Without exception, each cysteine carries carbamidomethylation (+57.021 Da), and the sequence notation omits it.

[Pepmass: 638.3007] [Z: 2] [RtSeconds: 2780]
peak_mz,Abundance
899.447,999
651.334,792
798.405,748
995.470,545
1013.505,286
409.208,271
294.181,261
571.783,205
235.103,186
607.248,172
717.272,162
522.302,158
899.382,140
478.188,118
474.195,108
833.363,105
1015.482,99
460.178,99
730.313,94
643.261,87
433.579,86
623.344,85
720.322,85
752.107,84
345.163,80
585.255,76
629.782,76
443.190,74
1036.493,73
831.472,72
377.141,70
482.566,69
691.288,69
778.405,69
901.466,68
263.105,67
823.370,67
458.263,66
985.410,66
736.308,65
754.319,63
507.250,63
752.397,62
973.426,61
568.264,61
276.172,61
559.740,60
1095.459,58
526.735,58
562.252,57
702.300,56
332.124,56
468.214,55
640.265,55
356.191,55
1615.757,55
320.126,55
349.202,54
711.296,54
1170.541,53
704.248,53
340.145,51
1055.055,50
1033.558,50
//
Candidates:
* DFNTFEIDFK	very high
Chemical formula: C60H82N12O19 | Backbone bonds with an ion: 7 of 9 | Protein match: Xaa-Pro aminopeptidase (SAMN05444388_103261, A0A1M5KY96) | Species: Flavobacterium johnsoniae
Assignments: [(294.18, "y2"), (409.21, "y3"), (522.30, "y4"), (651.33, "y5"), (798.41, "y6"), (899.45, "y7"), (1013.51, "y8"), (507.25, "y8 2+"), (263.11, "b2"), (377.14, "b3"), (478.19, "b4"), (754.32, "b6"), (276.17, "y2-H2O"), (995.47, "y8-H2O"), (571.78, "y9-H2O 2+"), (460.18, "b4-H2O"), (607.25, "b5-H2O"), (736.31, "b6-H2O"), (629.78, "precursor-NH3 2+")]

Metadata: Sample species: Flavobacterium johnsoniae. The enzyme used for digestion was trypsin. Acquisition was done on timsTOF Pro.